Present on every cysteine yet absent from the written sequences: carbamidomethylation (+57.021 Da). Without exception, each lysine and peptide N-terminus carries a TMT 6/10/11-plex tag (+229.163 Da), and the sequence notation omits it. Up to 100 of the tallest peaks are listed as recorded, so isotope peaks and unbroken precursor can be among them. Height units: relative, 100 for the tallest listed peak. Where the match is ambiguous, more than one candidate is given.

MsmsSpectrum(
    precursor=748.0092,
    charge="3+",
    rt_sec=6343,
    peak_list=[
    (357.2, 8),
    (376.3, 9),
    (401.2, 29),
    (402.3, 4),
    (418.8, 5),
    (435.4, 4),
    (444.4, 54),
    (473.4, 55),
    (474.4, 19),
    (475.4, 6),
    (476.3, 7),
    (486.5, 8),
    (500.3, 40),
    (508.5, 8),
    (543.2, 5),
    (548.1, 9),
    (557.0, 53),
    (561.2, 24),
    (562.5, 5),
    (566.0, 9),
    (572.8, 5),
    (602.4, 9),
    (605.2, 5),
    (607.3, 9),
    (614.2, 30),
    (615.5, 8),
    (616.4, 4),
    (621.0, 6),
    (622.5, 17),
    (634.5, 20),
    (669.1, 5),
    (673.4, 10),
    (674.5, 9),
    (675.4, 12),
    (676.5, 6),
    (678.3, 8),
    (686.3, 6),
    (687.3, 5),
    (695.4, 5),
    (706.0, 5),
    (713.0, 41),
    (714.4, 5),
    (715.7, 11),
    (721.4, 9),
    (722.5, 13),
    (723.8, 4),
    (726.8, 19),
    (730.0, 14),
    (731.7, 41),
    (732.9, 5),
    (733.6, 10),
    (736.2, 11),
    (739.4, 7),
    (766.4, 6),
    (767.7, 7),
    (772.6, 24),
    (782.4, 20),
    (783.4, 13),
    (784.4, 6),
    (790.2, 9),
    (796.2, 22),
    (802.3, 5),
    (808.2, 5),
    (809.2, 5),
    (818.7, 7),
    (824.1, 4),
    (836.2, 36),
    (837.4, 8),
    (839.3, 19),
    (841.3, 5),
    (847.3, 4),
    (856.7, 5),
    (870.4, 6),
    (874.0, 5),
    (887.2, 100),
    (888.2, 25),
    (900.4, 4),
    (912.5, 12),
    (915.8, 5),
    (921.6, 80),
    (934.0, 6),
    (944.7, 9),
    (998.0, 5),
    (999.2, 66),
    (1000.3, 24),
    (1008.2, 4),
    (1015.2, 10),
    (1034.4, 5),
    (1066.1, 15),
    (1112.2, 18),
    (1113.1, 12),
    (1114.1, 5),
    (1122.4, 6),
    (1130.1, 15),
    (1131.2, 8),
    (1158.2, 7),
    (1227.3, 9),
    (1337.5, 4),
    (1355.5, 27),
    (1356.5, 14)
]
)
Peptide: FVMDGGYLDQPDNCPER
P(correct): 0.99
Modifications: only the fixed ones | Theoretical neutral mass: 2241.0033 Da | Error: +1.1 ppm | Intensity explained: 52% | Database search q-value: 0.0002 | Protein match: Insulin receptor (INSR, P06213) | Location: 1248-1264 | Measured neutral mass: 2241.006 Da
Assigned peaks:
y3	401.2
y3 M+1	402.3
y7++	444.4
b2	476.3
b7++	500.3
b8++	557.0
y4	561.2
y9++	566.0
b3	607.3
b9++	614.2
y10++	622.5
y5	675.4
y5 M+1	676.5
b10++	678.3
b11++	726.8
y6	790.2
b6	836.2
b6 M+1	837.4
b13++	841.3
y7	887.2
y7 M+1	888.2
b14++	921.6
b7	999.2
b7 M+1	1000.3
y8	1015.2
b16++	1034.4
b8 or y9-H2O	1112.2
b9	1227.3
b10-H2O	1337.5
b10	1355.5
b10 M+1	1356.5

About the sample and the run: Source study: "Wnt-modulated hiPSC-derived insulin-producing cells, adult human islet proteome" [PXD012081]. The biological material was derived from Homo sapiens. Sample conditions: run type: fraction series; material: hiPSC-derived pancreatic endocrine cells and adult pancreatic islets (mixed in TMT pool); extract: basic pH reversed-phase peptide fraction. Protease for the digest: trypsin. Peptides were fragmented with CID and the spectra were recorded on Orbitrap Fusion. Expect fragment mass errors of up to 0.5 m/z.